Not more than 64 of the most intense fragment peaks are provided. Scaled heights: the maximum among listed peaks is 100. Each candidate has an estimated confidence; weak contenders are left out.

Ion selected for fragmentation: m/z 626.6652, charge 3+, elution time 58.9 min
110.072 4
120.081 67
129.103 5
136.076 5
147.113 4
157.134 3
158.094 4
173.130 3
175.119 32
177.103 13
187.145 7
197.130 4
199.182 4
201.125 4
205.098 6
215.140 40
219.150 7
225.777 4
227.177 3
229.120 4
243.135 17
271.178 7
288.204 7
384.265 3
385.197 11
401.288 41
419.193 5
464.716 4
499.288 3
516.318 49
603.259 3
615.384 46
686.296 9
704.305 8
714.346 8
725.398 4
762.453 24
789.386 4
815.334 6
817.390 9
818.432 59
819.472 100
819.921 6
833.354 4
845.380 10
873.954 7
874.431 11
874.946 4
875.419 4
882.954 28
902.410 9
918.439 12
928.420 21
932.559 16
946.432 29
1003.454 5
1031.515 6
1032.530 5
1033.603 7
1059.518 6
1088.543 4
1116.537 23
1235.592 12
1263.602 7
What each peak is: 175.119 y1, 288.204 y2, 401.288 y3, 516.318 y4, 615.384 y5, 762.453 y6, 819.472 y7, 932.559 y8, 1033.603 y9, 725.398 y12^2, 818.432 y14^2, 882.954 y15^2, 243.135 b2, 714.346 b6, 845.380 b7, 946.432 b8, 1059.518 b9, 1116.537 b10, 1263.602 b11, 158.094 y1-NH3, 271.178 y2-NH3, 384.265 y3-NH3, 499.288 y4-NH3, 873.954 y15-H2O^2, 928.420 b8-H2O, 464.716 b8-H2O^2, 215.140 a2, 817.390 a7, 918.439 a8, 1088.543 a10, 177.103 int(GF-CO), 199.182 int(LL-CO), 201.125 int(DL-CO), 205.098 int(GF), 227.177 int(LL), 229.120 int(DL), 419.193 int(GFVD), 120.081 immonium F
Putative peptide: LEGEREMTLGFVDLLR - secure
Chemical formula: C82H136N22O26S
Intensity explained: 83%
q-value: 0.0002
Observed mass: 1876.974 Da

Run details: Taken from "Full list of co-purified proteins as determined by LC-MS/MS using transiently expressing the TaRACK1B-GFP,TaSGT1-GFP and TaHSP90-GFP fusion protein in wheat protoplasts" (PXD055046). Taxonomy: Triticum aestivum. Recorded for this sample: material: protoplasts; genotype: transient expression of TaSGT1-GFP; treatment: bait TaSGT1-GFP; time: 16 h after transfection; extract: immunoprecipitation eluate. Cleavage enzyme: trypsin. Fragmentation mode: HCD.